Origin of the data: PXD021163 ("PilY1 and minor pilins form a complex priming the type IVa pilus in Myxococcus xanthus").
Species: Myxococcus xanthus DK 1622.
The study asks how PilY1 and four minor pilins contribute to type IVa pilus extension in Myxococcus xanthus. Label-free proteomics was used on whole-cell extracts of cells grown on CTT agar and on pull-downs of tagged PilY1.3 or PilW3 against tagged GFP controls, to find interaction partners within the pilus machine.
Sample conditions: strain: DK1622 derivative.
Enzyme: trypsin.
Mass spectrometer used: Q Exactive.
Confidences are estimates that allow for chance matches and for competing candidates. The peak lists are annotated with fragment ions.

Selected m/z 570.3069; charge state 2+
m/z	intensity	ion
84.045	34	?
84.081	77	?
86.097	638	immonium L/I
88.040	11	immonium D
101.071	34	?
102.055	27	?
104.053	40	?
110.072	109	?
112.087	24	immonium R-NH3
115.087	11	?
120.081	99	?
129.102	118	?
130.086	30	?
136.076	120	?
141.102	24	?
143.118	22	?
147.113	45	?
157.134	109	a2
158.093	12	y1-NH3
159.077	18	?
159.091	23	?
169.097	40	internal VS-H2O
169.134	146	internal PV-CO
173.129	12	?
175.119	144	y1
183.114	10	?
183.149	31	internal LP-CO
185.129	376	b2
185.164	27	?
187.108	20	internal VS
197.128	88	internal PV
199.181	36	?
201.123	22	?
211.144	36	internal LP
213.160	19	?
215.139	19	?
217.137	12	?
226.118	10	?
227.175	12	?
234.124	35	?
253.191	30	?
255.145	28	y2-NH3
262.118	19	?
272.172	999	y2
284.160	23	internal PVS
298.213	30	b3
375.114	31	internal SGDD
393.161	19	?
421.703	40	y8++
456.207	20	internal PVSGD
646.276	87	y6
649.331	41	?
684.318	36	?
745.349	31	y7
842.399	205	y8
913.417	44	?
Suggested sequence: IALPVSGDDPR
Probability: 99%
Modifications: none
Monoisotopic mass: 1138.5982 Da
Error: +0.9 ppm
Bond coverage: 6 of 10
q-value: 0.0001
Protein match: NADP oxidoreductase, coenzyme F420-dependent (MXAN_2180, Q1DAC0)
Species: Myxococcus xanthus
Observed mass: 1138.599 Da
Order not fixed by the main ion series: I1-A2, S6-D9